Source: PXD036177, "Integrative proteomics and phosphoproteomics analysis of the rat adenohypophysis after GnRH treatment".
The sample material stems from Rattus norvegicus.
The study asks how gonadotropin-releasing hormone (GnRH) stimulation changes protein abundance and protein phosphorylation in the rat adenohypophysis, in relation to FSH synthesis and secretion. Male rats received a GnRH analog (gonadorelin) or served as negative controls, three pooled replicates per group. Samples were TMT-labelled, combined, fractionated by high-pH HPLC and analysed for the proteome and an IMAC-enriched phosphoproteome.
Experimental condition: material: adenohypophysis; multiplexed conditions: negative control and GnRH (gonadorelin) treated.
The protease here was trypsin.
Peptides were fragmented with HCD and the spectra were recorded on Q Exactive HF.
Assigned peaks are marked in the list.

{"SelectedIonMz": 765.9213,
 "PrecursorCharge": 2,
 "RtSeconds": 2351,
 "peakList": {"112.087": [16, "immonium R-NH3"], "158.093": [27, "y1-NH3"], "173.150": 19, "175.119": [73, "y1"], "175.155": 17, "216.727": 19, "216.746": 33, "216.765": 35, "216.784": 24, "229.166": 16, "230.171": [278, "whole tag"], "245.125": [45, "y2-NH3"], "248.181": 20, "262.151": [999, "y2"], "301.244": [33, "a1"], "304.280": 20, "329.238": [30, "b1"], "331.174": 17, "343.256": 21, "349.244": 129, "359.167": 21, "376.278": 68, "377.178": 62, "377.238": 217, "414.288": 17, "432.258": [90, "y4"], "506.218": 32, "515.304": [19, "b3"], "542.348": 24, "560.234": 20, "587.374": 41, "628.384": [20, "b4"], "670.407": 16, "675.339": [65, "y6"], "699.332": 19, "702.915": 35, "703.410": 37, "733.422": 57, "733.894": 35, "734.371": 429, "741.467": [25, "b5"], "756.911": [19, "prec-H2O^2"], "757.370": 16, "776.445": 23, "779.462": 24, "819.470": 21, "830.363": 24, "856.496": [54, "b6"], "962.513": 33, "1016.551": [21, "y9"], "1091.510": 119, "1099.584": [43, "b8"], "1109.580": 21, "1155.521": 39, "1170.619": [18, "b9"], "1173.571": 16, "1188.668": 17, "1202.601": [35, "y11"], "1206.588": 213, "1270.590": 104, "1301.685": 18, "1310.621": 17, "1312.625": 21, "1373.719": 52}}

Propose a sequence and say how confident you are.
1. (tmt)-VGELLDQDAVSR [very strong, 99%]

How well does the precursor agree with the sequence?
m/z calculated: 765.9199. Resulting error: +1.8 ppm.

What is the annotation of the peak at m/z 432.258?
The signal at m/z 432.258 is annotated y4: the last 4 residues (AVSR), charge 1+.

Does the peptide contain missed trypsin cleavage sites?
Count: 0.